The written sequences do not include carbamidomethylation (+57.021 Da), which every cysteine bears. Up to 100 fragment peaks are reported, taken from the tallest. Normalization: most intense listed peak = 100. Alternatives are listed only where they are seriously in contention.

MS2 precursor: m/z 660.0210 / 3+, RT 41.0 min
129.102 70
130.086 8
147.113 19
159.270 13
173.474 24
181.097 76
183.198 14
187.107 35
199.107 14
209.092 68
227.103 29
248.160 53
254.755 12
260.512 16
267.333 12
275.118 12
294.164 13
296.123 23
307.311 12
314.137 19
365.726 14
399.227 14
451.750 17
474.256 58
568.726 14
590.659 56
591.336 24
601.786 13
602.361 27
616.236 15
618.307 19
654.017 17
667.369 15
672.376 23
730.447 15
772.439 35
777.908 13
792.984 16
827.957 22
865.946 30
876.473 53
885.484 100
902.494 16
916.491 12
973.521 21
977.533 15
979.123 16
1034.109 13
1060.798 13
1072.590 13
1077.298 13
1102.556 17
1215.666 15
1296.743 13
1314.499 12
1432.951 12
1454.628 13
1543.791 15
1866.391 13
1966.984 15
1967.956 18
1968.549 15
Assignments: y1 +K = 147.113; y2 +T = 248.160; y4 +PE = 474.256; y5 +K = 602.361; y6 +K = 730.447; y6^2 = 365.726; y8 +GD = 902.494; y8^2 = 451.750; y9 +A = 973.521; y10 +E = 1102.556; y11 +L = 1215.666; y12^2 +K = 672.376; y14^2 +SL = 772.439; y16^2 +PE = 885.484; y16^3 = 590.659; b2 +[-17.0265]-QP = 209.092; b8 = 876.473; b16^2 = 865.946; b17^2 +T = 916.491; y1-H2O = 129.102; y1-NH3 = 130.086; y15-H2O^2 = 827.957; a2 = 181.097; precursor-H2O^3 = 654.017; internal-PE-CO = 199.107; internal-PE = 227.103; internal-PES-H2O = 296.123; internal-PES = 314.137
Peptide call: [-17.0265]-QPPESLKLEAGDKKPETK
Probability: 0.99
Next best: none
PTMs: cyclisation to pyroglutamate on the N-terminus
Chemical formula: C87H144N22O30
Mass error: -0.4 ppm
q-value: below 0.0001
Protein match: NADH dehydrogenase [ubiquinone] iron-sulfur protein 3, mitochondrial (Ndufs3, Q9DCT2)
Protein positions: 246-263
Neutral mass: 1977.041 Da
Stretches of unproven order: Q1-P2, P3-E4, S5-L6, G11-D12, P15-E16

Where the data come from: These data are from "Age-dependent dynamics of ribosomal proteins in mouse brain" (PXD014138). The sample analysed here came from Mus musculus. Conditions of this sample: strain: CD-1 IGS. The sample was digested using trypsin. MS/MS acquired on Orbitrap Fusion.